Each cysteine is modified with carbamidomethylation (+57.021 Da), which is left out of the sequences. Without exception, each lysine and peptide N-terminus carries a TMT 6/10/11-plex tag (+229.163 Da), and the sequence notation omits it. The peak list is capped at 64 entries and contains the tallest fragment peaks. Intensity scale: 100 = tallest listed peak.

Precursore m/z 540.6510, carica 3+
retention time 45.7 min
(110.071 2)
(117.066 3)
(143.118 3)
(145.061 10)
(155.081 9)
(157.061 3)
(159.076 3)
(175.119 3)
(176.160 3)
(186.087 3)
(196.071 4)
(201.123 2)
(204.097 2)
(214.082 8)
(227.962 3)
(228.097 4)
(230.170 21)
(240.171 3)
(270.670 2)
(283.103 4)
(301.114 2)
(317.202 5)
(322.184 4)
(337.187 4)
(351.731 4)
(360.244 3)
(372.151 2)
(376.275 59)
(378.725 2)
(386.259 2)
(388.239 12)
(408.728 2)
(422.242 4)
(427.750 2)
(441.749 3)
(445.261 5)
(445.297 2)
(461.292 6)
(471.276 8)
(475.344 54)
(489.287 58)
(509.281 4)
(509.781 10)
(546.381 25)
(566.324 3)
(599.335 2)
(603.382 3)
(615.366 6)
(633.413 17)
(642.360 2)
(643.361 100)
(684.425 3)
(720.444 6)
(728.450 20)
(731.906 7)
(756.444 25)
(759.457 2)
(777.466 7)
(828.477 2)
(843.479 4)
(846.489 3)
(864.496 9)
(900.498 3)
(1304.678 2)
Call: SATPGISGSSAVK
ID confidence: 0.99
Mods: only the fixed ones | Calculated monoisotopic mass: 1618.9296 Da | Share of listed intensity explained: 79% | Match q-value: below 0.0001 | Measured neutral mass: 1618.931 Da | Order not fixed by the main ion series: P4-G5
Assigned peaks:
b5 643.361
y1 376.275
b3 489.287
y2 475.344
y3 546.381
b6 756.444
cleaved tag 230.170
a6 728.450
y4 633.413
b2 388.239
SG internal 145.061
y7 864.496
PG internal 155.081
b3-H2O 471.276
y6 777.466
a5 615.366
a3 461.292
y5 720.444
b1 317.202
b7 843.479
SG-CO internal 117.066
y7-H2O 846.489
b8 900.498
a2 360.244
SA internal 159.076
y6-H2O 759.457
IS internal 201.123

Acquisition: This sample is of Drosophila melanogaster origin. The protease used was trypsin. Precursors were fragmented using HCD; instrument: Orbitrap Fusion.